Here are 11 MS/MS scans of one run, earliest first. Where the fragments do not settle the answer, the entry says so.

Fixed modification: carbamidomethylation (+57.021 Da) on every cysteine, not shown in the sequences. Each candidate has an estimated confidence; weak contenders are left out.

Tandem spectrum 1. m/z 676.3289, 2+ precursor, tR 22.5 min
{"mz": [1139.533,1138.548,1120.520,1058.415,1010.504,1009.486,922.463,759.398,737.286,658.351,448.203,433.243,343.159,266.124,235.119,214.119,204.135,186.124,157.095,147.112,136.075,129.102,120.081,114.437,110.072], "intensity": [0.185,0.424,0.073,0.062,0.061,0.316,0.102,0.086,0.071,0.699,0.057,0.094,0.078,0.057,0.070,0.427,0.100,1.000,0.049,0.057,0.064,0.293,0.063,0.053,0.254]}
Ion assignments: y1 = 147.112; y2 = 204.135; y4 = 433.243; y6 = 658.351; y7 = 759.398; y8 = 922.463; y9 = 1009.486; y10 = 1138.548; b2 = 214.119; b3 = 343.159; y1-H2O = 129.102; y10-H2O = 1120.520; a2 = 186.124; immonium Y = 136.075
Peptide matches:
  NVESYTPQTQGK - 0.99
Mass error: +1.2 ppm; Cleavages seen: 8 of 11; Protein's organism: Homo sapiens

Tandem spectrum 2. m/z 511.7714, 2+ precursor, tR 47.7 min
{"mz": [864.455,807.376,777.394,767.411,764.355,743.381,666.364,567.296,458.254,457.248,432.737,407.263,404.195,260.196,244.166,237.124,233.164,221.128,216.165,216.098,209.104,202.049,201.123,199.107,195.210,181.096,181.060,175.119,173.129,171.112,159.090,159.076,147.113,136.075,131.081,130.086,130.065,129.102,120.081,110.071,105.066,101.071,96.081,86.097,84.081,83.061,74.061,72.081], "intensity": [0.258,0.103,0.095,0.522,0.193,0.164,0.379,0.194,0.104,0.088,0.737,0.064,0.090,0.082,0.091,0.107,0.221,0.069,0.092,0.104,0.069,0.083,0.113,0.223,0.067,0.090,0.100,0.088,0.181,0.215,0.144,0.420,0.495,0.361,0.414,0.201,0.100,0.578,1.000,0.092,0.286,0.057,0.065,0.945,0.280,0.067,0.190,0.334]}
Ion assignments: y1 = 147.113; y2 = 260.196; y3 = 407.263; y4 = 567.296; y5 = 666.364; y6 = 767.411; y7 = 864.455; y7++ = 432.737; b2 = 159.076; y1-H2O = 129.102; y1-NH3 = 130.086; a2 = 131.081; internal-PT-CO = 171.112; internal-TV-CO = 173.129; internal-PT-H2O = 181.096; internal-PT = 199.107; internal-TV = 201.123; immonium V = 72.081; immonium T = 74.061; immonium K-NH3 = 84.081; immonium L/I = 86.097; immonium F = 120.081
Peptide matches:
  ASPTVCFLK - 0.99
Mass error: +1.6 ppm; Cleavages seen: 7 of 8; Protein's organism: Homo sapiens

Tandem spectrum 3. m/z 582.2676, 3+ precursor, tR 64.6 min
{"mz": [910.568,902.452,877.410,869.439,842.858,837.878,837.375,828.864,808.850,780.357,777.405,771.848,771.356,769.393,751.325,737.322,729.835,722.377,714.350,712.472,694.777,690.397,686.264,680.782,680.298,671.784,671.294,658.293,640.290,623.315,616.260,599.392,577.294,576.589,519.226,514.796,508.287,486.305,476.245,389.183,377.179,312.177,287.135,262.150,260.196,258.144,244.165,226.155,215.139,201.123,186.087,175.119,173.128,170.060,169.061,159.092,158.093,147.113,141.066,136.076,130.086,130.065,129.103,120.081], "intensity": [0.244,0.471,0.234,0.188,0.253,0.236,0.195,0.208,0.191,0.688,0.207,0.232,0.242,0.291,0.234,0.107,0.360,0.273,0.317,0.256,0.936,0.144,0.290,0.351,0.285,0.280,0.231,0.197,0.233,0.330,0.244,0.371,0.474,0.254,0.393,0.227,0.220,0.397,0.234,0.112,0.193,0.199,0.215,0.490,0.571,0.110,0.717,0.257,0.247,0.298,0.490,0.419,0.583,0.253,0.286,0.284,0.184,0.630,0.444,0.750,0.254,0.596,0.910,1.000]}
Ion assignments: y1 = 147.113; y2 = 244.165; y11++ = 680.298; y12++ = 729.835; y13++ = 780.357; y14++ = 837.375; b2 = 186.087; b3 = 287.135; y1-H2O = 129.103; y1-NH3 = 130.086; y2-H2O = 226.155; y11-H2O++ = 671.294; y11-NH3++ = 671.784; y13-H2O++ = 771.356; y13-NH3++ = 771.848; y14-NH3++ = 828.864; b2-NH3 = 169.061; a2 = 158.093; p-NH3+++ = 576.589; internal-TFQ = 377.179; immonium F = 120.081; y14++ M+1 = 837.878
Peptide matches:
  ANTVQEATFQMELPK and a calcium ion in place of two protons (+37.947 Da), position not fixed by the fragments - 0.90
Protein's organism: Homo sapiens

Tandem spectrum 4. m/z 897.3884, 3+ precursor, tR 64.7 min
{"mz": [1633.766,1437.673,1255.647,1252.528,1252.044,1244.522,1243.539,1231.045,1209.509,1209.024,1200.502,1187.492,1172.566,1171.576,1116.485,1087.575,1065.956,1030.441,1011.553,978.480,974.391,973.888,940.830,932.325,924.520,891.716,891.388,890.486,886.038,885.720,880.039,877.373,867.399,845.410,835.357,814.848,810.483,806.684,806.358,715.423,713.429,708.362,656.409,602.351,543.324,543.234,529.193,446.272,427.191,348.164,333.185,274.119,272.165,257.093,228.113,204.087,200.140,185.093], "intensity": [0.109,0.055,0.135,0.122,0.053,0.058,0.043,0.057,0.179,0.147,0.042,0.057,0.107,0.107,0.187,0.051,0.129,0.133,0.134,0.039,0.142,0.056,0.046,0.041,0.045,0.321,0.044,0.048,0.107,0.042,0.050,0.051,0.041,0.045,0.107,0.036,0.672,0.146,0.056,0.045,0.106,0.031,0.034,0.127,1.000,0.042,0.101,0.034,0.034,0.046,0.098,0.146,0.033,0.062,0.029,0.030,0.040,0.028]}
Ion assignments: y3 = 333.185; y4 = 446.272; y5 = 543.324; y5++ = 272.165; y6 = 656.409; y7 = 713.429; y8 = 810.483; y9 = 924.520; y10 = 1011.553; y11 = 1171.576; y16 = 1633.766; y18++ = 973.888; y19++ = 1030.441; y20++ = 1065.956; y21++ = 1116.485; y23++ = 1209.024; y24++ = 1252.528; y24+++ = 835.357; b2 = 274.119; y23-NH3++ = 1200.502; y24-H2O++ = 1243.539; p-H2O+++ = 891.388; p-NH3+++ = 891.716
Peptide matches:
  WSGQTAICDNGAGYCSNPGIPIGTR + a potassium ion in place of a proton (+37.956 Da) (site open) - 0.90
Protein's organism: Homo sapiens

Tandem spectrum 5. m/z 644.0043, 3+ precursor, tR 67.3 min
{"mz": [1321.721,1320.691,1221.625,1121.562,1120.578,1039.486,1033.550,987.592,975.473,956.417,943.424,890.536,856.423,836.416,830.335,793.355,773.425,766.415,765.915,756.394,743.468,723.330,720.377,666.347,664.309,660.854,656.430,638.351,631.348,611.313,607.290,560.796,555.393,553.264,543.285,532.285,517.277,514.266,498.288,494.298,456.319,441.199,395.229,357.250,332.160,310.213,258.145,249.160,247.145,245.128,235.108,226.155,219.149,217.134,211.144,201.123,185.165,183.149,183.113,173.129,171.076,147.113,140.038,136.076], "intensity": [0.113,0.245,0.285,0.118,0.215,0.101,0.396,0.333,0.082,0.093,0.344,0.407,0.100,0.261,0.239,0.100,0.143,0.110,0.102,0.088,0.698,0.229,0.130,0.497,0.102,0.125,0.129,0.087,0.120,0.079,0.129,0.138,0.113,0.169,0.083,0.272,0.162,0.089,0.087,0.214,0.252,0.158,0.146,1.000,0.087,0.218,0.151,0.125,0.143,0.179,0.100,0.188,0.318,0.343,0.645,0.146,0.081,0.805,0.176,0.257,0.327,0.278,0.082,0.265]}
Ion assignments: y1 = 147.113; y3 = 357.250; y4 = 456.319; y5 = 555.393; y6 = 656.430; y7 = 743.468; y8 = 890.536; y9 = 987.592; y9++ = 494.298; b7 = 830.335; b8 = 943.424; internal-VPL = 310.213; internal-PFS = 332.160; internal-PDDL = 441.199; internal-PFSTVV = 631.348
Peptide matches:
  TCP[+15.9949]KPDDLPFSTVVPLK - 0.35
  TCPKP[+15.9949]DDLPFSTVVPLK - 0.35

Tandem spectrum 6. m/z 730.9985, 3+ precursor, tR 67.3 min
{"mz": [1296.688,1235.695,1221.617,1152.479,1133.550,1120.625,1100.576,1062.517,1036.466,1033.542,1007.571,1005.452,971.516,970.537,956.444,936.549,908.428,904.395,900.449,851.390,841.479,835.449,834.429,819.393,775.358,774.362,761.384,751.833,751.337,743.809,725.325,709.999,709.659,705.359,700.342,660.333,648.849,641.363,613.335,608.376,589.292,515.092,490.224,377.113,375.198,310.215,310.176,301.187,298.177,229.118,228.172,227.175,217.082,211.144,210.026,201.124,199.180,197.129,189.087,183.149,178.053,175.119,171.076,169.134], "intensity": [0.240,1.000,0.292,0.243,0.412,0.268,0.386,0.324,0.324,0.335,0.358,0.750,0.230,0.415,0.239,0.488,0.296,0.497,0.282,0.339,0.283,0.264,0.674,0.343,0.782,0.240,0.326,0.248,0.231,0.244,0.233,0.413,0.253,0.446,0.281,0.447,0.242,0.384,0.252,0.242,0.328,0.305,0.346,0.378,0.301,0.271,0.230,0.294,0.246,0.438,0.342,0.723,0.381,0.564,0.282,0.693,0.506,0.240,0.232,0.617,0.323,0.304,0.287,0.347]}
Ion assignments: y6 = 705.359; y13++ = 751.337; y15++ = 851.390; b2 = 217.082; b3 = 377.113; y6-CH4SO = 641.363; y15-CH4SO++ = 819.393; y18-H2O++ = 1036.466; a2 = 189.087; p-CH4SO+++ = 709.659; p-NH3+++ = 725.325; p-CH4SO+++ M+1 = 709.999; y13++ M+1 = 751.833
Peptide matches:
  TDCLSLPSFENAIPM[+15.9949]GEKK, carrying a potassium ion in place of a proton (+37.956 Da) at an undetermined site - 0.40

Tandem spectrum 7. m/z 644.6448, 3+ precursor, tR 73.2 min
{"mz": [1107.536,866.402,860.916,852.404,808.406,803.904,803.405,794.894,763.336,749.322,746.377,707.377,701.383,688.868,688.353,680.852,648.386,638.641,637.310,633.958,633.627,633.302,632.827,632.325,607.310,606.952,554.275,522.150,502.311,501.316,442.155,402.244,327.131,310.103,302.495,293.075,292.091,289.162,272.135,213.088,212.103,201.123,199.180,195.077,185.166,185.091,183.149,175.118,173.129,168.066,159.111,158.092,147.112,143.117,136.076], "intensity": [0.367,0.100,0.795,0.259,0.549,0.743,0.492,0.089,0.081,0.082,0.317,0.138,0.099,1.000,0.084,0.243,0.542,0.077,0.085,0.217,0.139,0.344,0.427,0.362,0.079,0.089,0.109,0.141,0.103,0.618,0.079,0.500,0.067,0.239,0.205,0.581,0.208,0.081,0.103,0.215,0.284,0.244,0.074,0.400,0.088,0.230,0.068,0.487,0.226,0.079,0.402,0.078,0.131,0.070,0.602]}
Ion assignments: y1 = 175.118; y2 = 289.162; y3 = 402.244; y4 = 501.316; y5 = 648.386; y6 = 808.406; y8 = 1107.536; y8++ = 554.275; y9++ = 632.325; y10++ = 688.868; y11++ = 746.377; y12++ = 803.405; y13++ = 860.916; b2 = 212.103; b3 = 327.131; y1-NH3 = 158.092; y2-NH3 = 272.135; y12-NH3++ = 794.894; y13-NH3++ = 852.404; b2-NH3 = 195.077; b3-NH3 = 310.103; p-H2O+++ = 638.641; internal-PD-CO = 185.091; internal-PD = 213.088; internal-PDND = 442.155; y9++ M+1 = 632.827; y12++ M+1 = 803.904
Peptide matches:
  NPDNDIRPW[+15.9949]CFVLNR - 0.70
  NPDNDIRP[+15.9949]WCFVLNR - 0.05

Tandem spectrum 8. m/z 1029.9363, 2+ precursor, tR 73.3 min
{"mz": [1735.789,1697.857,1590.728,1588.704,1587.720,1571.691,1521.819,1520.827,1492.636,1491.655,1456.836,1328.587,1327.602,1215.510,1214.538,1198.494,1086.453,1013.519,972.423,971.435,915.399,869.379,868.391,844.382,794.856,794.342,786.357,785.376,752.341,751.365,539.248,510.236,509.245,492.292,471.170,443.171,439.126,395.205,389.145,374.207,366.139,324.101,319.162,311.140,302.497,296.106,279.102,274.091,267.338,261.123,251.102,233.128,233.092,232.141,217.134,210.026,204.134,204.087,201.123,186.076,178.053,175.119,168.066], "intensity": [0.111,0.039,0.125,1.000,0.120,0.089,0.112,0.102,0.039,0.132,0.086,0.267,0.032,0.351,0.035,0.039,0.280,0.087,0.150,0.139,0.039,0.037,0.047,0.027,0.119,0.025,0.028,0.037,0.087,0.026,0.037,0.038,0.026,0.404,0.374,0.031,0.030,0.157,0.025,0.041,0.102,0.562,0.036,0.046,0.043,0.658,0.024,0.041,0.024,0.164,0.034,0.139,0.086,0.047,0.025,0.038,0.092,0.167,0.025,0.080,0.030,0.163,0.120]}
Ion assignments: y1 = 175.119; y2 = 232.141; y3 = 395.205; y4 = 510.236; y6 = 752.341; y7 = 915.399; y8 = 972.423; y9 = 1086.453; y10 = 1215.510; y11 = 1328.587; y12 = 1491.655; y13 = 1588.704; y13++ = 794.856; y14 = 1735.789; y14++ = 868.391; b2 = 324.101; b3 = 471.170; b6 = 844.382; y10-NH3 = 1198.494; y13-NH3 = 1571.691; y13-NH3++ = 786.357; a2 = 296.106; a3 = 443.171; internal-PY-CO = 233.128; internal-PY = 261.123; internal-YF = 311.140; internal-PYL = 374.207
Peptide matches:
  CYFPYLENGYNQN[+0.9840]YGR - 0.40
  CYFPYLENGYNQ[+0.9840]NYGR - 0.35
  CYFPYLENGYN[+0.9840]QNYGR - 0.20

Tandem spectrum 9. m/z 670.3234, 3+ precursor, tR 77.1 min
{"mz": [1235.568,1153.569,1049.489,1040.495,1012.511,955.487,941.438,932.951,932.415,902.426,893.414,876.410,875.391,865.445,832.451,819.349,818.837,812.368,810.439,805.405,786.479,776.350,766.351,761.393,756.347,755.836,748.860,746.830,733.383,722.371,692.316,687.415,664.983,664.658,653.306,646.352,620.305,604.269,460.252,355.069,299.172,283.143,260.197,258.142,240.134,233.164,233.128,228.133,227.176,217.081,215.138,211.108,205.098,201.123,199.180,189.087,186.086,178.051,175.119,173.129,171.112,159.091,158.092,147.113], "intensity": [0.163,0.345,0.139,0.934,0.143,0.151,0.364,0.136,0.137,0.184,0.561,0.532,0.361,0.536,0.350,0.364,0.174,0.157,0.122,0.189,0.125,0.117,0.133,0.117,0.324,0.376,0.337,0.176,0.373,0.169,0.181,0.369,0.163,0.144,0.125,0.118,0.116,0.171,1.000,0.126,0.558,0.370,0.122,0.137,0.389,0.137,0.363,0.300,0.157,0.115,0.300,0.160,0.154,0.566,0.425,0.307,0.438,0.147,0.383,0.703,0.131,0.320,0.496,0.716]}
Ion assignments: none
Peptide matches: none found

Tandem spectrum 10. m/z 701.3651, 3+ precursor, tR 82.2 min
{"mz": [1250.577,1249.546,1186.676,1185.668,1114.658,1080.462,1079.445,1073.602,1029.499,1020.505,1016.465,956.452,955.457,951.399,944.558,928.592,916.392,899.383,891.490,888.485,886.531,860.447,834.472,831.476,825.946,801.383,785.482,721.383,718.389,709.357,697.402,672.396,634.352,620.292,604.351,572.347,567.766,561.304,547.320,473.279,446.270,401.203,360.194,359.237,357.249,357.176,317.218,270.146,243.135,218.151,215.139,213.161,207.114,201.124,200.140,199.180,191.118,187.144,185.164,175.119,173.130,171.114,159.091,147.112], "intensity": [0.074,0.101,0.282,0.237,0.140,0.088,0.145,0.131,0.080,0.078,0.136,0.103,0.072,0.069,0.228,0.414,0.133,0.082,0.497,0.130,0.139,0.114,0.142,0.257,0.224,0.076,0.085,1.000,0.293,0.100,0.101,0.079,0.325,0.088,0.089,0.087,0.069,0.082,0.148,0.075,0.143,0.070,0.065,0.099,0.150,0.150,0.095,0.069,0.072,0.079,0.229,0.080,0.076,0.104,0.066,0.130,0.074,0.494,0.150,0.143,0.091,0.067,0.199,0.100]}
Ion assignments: y1 = 147.112; y2 = 218.151; y3 = 317.218; y5 = 604.351; y6 = 718.389; y7 = 831.476; y8 = 944.558; y9 = 1073.602; y10 = 1186.676; b2 = 213.161; b8 = 801.383; b9 = 916.392; b10 = 1029.499; y2-H2O = 200.140; y2-NH3 = 201.124; b9-NH3 = 899.383; a2 = 185.164; immonium W = 159.091
Peptide matches:
  VLSNNSDAN[+0.9840]LELINTWVAK - 0.45
  VLSNN[+0.9840]SDANLELINTWVAK - 0.25
  VLSN[+0.9840]NSDANLELINTWVAK - 0.25
Protein's organism: Homo sapiens

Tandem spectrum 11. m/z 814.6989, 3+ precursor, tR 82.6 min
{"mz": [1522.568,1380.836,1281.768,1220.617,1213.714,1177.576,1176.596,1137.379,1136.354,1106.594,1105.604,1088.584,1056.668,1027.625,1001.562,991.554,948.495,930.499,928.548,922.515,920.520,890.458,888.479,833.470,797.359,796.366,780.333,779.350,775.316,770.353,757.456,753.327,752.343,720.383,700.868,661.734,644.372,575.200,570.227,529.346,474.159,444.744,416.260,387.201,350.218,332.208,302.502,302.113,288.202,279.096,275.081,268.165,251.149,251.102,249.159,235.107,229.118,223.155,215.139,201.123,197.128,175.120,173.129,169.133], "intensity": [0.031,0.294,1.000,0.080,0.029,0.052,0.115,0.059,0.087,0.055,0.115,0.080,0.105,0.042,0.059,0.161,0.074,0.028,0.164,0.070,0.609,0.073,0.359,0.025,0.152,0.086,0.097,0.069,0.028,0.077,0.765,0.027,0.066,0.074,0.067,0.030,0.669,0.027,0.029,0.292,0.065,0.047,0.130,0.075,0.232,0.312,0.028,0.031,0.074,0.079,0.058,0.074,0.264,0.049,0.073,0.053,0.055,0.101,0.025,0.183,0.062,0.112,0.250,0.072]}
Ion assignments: y1 = 175.120; y2 = 288.202; y3 = 416.260; y4 = 529.346; y5 = 644.372; y6 = 757.456; y7 = 920.520; y8 = 991.554; y9 = 1105.604; y10 = 1220.617; b2 = 201.123; b3 = 387.201; b7 = 775.316; b14 = 1522.568; y9-NH3 = 1088.584; y13-NH3++ = 797.359; a2 = 173.129; internal-ID = 229.118; internal-AY = 235.107; internal-WN[+0.9840] = 302.113; internal-WN[+0.9840]GD = 474.159
Peptide matches:
  SLWN[+0.9840]GDTGECTDNAYIDIQLR - 0.90
Mass error: -2.3 ppm; Cleavages seen: 13 of 20; Protein's organism: Homo sapiens

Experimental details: In terms of species, the sample is from Homo sapiens. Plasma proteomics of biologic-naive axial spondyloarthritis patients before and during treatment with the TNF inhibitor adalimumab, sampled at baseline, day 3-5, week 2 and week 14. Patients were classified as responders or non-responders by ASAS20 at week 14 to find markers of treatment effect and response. Conditions of this sample: material: depleted plasma; treatment: adalimumab; clinical group: axial spondyloarthritis, responder. Digested with trypsin. For these measurements the instrument was Q Exactive HF.